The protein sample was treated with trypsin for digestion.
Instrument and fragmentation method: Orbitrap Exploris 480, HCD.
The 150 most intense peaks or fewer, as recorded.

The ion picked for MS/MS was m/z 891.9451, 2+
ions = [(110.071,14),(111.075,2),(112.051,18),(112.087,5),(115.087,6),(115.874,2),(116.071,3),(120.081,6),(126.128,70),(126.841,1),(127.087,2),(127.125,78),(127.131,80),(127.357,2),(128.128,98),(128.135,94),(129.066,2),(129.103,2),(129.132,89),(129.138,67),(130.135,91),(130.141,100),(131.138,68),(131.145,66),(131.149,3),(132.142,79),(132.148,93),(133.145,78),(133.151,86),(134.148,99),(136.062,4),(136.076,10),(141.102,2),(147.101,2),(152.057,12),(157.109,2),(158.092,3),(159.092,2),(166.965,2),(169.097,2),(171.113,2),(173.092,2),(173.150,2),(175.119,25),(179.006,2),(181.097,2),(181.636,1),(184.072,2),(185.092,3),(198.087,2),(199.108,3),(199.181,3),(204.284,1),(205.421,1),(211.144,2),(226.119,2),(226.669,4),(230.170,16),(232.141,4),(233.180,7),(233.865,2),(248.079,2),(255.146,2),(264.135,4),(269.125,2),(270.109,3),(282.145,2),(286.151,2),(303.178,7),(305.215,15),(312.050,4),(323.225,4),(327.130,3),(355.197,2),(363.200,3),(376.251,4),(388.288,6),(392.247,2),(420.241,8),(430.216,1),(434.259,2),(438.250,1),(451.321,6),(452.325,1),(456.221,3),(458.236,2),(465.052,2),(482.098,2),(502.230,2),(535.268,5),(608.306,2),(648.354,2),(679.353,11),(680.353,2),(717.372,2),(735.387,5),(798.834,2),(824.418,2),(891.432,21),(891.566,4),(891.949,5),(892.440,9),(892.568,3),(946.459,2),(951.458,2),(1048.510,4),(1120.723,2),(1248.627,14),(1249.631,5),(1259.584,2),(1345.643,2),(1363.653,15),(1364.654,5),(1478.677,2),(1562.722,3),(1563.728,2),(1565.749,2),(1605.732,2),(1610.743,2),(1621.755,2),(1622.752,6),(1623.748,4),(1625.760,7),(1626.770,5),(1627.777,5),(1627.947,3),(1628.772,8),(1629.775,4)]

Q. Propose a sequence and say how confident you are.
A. (tmtpro)-N(deam)DLSPTTVMSEGAR (almost certain, 99%)

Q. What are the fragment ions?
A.
112.087 immonium R-NH3
126.128 reporter
127.125 reporter
127.131 reporter
128.128 reporter
128.135 reporter
129.132 reporter
129.138 reporter
130.135 reporter
130.141 reporter
131.138 reporter
131.145 reporter
131.149 reporter
132.142 reporter
132.148 reporter
133.145 reporter
133.151 reporter
134.148 reporter
157.109 y1-H2O
158.092 y1-NH3
175.119 y1
286.151 y3-NH3
303.178 y3
305.215 intact tag
392.247 a1
420.241 b1
502.230 y5-NH3
535.268 b2
648.354 b3
717.372 b4-H2O
735.387 b4
891.949 precursor^2
951.458 y9
1048.510 y10
1248.627 y12
1249.631 y12 iso1
1345.643 y13-H2O
1363.653 y13
1364.654 y13 iso1

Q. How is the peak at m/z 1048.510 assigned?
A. m/z 1048.510, ion y10, the last 10 residues (PTTVMSEGAR), charge 1+.